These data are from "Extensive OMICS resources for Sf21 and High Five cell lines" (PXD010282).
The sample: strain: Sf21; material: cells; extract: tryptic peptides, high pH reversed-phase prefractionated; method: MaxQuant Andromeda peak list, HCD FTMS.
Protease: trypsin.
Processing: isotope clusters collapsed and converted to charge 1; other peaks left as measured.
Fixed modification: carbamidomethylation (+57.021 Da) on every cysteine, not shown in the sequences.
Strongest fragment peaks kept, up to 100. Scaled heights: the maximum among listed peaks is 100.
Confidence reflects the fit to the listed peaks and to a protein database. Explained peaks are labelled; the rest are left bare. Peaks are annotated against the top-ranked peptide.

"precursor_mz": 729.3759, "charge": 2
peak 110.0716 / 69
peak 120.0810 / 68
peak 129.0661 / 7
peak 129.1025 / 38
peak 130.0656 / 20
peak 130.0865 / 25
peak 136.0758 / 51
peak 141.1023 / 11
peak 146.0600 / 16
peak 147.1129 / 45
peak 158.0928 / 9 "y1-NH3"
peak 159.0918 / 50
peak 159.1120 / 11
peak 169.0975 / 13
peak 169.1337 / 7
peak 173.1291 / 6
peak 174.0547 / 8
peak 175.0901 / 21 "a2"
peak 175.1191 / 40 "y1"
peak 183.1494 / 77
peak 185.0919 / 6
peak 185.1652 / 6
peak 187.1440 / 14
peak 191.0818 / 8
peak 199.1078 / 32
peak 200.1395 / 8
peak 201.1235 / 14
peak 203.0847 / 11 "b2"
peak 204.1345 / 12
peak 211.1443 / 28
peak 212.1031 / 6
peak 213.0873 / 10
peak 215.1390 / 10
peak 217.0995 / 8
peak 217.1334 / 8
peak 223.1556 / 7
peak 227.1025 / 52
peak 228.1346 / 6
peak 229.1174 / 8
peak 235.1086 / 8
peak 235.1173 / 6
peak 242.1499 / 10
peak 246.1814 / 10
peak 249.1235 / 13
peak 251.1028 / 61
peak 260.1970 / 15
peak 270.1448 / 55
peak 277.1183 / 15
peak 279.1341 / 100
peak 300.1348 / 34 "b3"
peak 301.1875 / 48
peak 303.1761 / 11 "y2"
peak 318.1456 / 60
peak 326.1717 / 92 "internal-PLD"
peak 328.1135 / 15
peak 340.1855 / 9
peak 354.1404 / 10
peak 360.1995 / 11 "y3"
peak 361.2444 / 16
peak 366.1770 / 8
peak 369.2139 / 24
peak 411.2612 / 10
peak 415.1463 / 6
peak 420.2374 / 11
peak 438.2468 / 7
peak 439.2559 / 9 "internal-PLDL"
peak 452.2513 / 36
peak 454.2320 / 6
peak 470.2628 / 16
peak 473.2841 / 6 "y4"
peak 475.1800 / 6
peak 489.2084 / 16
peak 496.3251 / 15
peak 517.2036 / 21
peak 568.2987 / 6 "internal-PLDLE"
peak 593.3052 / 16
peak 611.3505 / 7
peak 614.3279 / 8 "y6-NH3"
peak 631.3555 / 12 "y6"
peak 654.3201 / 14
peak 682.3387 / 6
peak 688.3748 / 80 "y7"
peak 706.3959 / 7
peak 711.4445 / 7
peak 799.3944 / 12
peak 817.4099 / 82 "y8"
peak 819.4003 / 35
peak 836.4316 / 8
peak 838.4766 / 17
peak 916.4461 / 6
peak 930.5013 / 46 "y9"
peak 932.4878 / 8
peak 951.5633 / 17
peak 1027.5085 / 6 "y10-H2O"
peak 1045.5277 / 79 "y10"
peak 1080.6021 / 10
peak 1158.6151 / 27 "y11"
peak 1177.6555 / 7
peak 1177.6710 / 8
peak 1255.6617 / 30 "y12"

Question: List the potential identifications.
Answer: MAPLDLEGGTLGQR (high, 99%)

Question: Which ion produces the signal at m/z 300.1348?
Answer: At m/z 300.1348: b3, corresponding to the first 3 residues (MAP), charge 1+.

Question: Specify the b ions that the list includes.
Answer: b2 and b3.

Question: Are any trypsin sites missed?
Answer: No.